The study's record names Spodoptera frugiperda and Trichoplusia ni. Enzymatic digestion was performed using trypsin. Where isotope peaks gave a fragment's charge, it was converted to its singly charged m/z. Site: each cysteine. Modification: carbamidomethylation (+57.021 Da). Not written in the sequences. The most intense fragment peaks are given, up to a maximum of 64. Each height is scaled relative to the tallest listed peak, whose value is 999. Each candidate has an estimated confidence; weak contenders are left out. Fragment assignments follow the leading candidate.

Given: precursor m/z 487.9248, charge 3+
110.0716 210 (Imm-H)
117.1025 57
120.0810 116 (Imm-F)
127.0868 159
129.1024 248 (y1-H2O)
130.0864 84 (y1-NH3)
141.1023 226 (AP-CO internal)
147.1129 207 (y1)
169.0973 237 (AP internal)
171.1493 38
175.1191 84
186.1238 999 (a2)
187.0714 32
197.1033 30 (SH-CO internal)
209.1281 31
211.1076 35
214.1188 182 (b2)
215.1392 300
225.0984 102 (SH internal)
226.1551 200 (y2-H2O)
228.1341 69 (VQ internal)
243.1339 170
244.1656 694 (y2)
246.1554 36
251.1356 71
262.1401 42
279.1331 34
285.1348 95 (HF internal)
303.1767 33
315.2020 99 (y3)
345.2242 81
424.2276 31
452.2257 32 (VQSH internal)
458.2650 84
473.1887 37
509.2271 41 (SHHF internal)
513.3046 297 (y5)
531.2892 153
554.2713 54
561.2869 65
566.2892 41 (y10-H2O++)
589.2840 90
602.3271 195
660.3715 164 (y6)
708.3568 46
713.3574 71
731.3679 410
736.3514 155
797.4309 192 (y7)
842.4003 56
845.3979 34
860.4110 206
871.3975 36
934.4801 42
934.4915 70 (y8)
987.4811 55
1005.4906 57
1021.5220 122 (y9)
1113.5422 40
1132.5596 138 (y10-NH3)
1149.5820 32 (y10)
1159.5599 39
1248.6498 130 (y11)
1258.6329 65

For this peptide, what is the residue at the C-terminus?
K (lysine).

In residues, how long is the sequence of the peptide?
13 residues long.

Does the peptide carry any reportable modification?
No, none to report.

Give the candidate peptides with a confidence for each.
1. NVVQSHHFPTAPK (very strong)

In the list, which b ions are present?
b2.

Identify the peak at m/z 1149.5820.
Ion y10 is the peak at m/z 1149.5820: the last 10 residues (QSHHFPTAPK), charge 1+.